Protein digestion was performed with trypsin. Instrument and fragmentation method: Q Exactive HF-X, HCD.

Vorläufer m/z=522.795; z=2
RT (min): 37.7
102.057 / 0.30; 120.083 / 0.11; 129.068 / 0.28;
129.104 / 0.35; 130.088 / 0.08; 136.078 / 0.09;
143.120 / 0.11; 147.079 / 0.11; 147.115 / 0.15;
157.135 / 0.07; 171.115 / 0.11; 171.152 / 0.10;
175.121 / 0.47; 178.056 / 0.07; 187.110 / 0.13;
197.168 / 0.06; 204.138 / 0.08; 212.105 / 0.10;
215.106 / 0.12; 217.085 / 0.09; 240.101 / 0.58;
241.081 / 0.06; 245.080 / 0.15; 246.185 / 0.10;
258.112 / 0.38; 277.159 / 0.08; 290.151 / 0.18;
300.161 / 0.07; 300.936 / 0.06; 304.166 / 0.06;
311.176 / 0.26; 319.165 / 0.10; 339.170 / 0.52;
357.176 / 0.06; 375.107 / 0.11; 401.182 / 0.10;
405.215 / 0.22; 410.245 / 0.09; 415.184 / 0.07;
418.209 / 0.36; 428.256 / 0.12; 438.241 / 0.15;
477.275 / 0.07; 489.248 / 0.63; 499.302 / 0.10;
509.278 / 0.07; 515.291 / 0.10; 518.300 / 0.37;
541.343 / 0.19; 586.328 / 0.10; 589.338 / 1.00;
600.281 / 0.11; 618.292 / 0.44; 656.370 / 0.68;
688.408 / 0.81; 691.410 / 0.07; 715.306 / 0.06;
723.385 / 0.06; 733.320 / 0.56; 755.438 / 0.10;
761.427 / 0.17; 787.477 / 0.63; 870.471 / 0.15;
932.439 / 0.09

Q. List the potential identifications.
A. {"EQVVALTER": 0.99}

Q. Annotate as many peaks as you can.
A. 102.057 a1, 143.120 internal VA-CO, 171.115 internal VA, 175.121 y1, 240.101 b2-H2O, 258.112 b2, 304.166 y2, 339.170 b3-H2O, 405.215 y3, 438.241 b4-H2O, 509.278 b5-H2O, 518.300 y4, 589.338 y5, 688.408 y6, 787.477 y7, 870.471 b8

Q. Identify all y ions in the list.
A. y1, y2, y3, y4, y5, y6 and y7.

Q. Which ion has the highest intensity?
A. The ion at m/z 589.338 is y5, corresponding to the last 5 residues (ALTER), charge 1+.

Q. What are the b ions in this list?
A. b2 and b8.

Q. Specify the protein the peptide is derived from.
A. VOC family protein (RAK27_03260, A0AAW9JY88, Carnobacterium maltaromaticum), residues 82 to 90.